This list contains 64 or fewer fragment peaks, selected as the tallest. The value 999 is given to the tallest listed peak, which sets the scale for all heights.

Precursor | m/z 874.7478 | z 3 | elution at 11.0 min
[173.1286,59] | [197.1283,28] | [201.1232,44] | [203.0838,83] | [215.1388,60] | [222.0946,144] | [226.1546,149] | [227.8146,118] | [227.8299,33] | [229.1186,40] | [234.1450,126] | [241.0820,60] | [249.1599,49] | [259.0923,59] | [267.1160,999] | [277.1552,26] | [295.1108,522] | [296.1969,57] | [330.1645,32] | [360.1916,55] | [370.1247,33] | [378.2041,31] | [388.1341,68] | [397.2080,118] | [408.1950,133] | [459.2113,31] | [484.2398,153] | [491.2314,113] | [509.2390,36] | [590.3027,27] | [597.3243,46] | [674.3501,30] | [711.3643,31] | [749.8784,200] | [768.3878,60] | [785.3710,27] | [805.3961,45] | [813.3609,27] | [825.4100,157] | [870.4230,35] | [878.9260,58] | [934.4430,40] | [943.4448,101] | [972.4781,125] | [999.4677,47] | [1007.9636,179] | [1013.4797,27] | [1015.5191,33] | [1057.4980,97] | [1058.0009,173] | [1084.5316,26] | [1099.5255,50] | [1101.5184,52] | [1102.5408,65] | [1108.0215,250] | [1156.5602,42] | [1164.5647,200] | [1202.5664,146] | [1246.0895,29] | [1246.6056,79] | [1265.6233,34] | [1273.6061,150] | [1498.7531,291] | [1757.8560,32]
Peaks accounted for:
173.13,int(TV-CO)
197.13,int(LT-H2O)
201.12,int(TV)
215.14,int(LT)
226.15,int(PK)
229.12,int(VE)
234.15,y2
241.08,int(EE-H2O)
249.16,int(YL-CO)
259.09,int(EE)
267.12,a2
277.16,int(YL)
295.11,b2
330.16,int(TVE)
360.19,int(YLT-H2O)
370.12,int(EEE-H2O)
378.20,int(YLT)
388.13,int(EEE)
397.21,y3
408.20,b3
459.21,int(TVEE)
484.24,y4
491.23,b4-H2O
509.24,b4
590.30,b5-H2O
597.32,y5
674.35,int(PKATEF)
711.36,y6
749.88,y14 2+
768.39,y7
805.40,y15-H2O 2+
825.41,y8
878.93,y16 2+
934.44,y17-H2O 2+
943.44,y17 2+
972.48,y9
1007.96,y18 2+
1057.50,y19 2+
1058.00,y19 2+ isotope
1101.52,y10
1108.02,y20 2+
1164.56,y21 2+
1202.57,y11
1246.09,y22 2+
1273.61,y12
1498.75,y14
Call: MYLTVEEEEPKATEFGGNLSYSK
Estimated confidence: very high, 99%
Alternatives: -
Precursor error: +0.3 ppm | Backbone bonds with an ion: 19 of 22 | Measured neutral mass: 2621.222 Da

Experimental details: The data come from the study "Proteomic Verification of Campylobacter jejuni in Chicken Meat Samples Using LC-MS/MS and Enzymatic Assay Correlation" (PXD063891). The sample originates from Campylobacter jejuni. The sample: material: bacterial colonies isolated from retail chicken meat; medium: selective agar, microaerobic, 37 °C; extract: whole-cell lysate, in-gel trypsin digest. enzyme=trypsin. MS used: Orbitrap Exploris 240.